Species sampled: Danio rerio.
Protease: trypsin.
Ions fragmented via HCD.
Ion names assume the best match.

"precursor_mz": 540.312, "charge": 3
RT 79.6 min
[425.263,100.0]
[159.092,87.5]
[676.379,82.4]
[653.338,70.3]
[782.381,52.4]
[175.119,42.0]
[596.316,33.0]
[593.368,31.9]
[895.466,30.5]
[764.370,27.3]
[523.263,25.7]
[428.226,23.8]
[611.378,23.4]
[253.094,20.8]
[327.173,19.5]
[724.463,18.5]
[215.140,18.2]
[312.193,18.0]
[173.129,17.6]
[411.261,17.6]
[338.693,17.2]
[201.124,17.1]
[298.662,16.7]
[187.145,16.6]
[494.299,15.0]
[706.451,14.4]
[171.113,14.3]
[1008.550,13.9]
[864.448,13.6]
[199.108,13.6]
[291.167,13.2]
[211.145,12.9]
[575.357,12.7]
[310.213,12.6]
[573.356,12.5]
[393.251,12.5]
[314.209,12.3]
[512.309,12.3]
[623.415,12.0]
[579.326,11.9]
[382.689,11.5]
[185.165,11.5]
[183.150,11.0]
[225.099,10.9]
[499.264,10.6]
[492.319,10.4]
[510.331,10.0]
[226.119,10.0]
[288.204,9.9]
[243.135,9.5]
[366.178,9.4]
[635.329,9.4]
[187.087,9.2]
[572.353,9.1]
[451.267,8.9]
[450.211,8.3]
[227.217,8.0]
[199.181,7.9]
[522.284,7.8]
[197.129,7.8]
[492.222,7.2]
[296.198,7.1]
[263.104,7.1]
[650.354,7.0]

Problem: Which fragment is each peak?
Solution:
y3 +SGK 291.167
y4 +H 428.226
y5 +A 499.264
y6 +P 596.316
y6++ 298.662
y7 +G 653.338
y7++ 327.173
y8 +E 782.381
y9 +L 895.466
y10 +L 1008.550
b2 +TP 199.108
b3 +L 312.193
b4 +V 411.261
b5 +T 512.309
b6 +V 611.378
b7 +L 724.463
y7-H2O 635.329
y8-H2O 764.370
y8-H2O++ 382.689
b4-H2O 393.251
b5-H2O 494.299
b6-H2O 593.368
b7-H2O 706.451
a2 171.113
int VT-CO 173.129
int PL-CO 183.150
int VT 201.124
int PL 211.145
int LE-CO 215.140
int HS 225.099
int GPA 226.119
int LE 243.135
int LVT-H2O 296.198
int PLV 310.213
int LVT 314.209
int PAHSG 450.211
int PLVTV 510.331
int PLVTVL 623.415

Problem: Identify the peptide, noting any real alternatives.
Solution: TPLVTVLLEGPAHSGK [99%]

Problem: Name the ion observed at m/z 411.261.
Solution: m/z 411.261 = b4; the first 4 residues (TPLV), charge 1+.